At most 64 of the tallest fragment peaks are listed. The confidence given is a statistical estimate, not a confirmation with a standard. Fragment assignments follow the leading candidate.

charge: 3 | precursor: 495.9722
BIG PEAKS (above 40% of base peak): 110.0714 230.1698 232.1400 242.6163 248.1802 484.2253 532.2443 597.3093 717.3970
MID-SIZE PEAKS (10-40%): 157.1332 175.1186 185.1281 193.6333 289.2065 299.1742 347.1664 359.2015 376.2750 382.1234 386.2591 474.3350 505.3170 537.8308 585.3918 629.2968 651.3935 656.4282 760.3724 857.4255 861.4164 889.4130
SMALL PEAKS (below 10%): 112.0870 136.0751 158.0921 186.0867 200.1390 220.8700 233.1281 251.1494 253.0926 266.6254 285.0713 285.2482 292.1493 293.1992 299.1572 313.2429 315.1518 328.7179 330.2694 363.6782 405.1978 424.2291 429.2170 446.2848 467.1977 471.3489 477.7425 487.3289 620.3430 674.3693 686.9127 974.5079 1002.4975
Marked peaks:
mz,ion
157.1332,a2
185.1281,b2
230.1698,intact tag
299.1742,b3
359.2015,y4(2+)
376.2750,y1
505.3170,y2
537.8308,y5(2+)
620.3430,y3
651.3935,y7(2+)
686.9127,y8(2+)
717.3970,y4
Rank 1: IANIK[TMT6plex]PDEK[TMT6plex] (confidence 99%)
Formula: C61[13C]8H118N14[15N]2O19
Calculated mass: 1484.8968 Da
Error: -1.4 ppm
Intensity explained: 20%
Bonds covered: 8 of 8
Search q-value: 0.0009
Residues the ladder does not order: none

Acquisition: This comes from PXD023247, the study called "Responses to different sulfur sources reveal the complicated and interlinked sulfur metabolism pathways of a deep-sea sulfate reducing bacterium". Biological source: Oceanidesulfovibrio marinus. The sample was digested using trypsin. The peptide ions were fragmented by HCD; the mass spectrometer was Q Exactive Plus.